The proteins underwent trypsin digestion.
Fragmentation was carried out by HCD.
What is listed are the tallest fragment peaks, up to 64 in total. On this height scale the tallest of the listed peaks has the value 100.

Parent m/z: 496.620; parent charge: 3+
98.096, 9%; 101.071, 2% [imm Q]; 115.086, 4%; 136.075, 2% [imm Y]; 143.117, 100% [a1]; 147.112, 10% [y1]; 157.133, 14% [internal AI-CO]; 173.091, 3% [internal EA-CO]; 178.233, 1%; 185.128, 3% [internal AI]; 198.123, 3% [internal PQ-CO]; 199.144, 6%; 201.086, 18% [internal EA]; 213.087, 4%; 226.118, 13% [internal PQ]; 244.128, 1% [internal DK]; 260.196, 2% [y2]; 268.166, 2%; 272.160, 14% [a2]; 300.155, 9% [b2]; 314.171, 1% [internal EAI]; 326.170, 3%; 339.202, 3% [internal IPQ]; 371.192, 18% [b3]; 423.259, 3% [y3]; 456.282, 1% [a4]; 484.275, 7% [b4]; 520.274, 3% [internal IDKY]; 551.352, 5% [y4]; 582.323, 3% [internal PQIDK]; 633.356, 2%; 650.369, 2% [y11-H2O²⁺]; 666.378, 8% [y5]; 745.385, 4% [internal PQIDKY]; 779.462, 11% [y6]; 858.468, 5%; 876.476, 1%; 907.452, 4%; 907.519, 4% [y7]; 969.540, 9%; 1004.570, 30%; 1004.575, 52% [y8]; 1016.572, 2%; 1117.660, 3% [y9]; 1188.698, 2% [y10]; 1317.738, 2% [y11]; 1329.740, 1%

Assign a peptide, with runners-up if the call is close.
(+57.02)-IEAIPQIDKYLK
Chance of being right: 0.85

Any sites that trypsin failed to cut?
The chain stayed uncut after K9, which makes 1.